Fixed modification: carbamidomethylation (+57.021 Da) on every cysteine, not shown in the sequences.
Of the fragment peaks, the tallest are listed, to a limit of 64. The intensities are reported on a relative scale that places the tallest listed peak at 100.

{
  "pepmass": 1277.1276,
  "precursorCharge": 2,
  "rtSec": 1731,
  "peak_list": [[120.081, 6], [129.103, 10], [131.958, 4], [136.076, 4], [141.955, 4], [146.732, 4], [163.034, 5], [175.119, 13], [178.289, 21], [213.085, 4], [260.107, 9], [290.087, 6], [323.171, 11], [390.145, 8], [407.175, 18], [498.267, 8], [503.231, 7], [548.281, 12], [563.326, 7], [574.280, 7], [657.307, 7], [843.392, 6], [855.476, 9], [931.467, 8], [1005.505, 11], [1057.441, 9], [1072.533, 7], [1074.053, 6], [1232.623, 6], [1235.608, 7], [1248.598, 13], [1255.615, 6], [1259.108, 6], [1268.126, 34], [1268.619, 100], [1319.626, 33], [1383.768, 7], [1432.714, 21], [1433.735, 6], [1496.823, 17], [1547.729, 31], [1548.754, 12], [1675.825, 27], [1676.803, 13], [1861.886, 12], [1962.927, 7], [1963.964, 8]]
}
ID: QMFLATWKDIANENEAQFQIR [very strong, 99%]
Formula: C114H173N31O34S; Explained intensity: 64%; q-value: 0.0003; From protein: AP-1 complex subunit beta-1 (Ap1b1, O35643); Organism: Mus musculus; Observed mass: 2552.241 Da; Order not fixed by the main ion series: Q1-M2, L4-T6, N12-E13, N14-Q17, F18-I20
Identified fragments: 175.119 (y_1) | 563.326 (y_4) | 1005.505 (y_8) | 1248.598 (y_10) | 1319.626 (y_11) | 1432.714 (y_12) | 1547.729 (y_13) | 1675.825 (y_14) | 1861.886 (y_15) | 931.467 (y_15(2+)) | 1074.053 (y_18(2+)) | 260.107 (b_2) | 407.175 (b_3) | 1548.754 (b_13) | 390.145 (b_3-17) | 503.231 (b_4-17) | 574.280 (b_5-17) | 1268.126 (parent-18(2+)) | 1268.619 (parent-17(2+)) | 120.081 (immonium F)

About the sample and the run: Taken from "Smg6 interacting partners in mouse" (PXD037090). The sample was taken from Mus musculus. The study asks how the NMD endonuclease SMG6 acts in male germ cells and whether it links to the chromatoid body and the piRNA pathway. Testis lysates from adult mice were immunoprecipitated with anti-SMG6, anti-SMG7 or rabbit IgG control, and the bound proteins were identified by mass spectrometry. Protease used: trypsin. Instrument: LTQ Orbitrap Elite (fragmentation by HCD).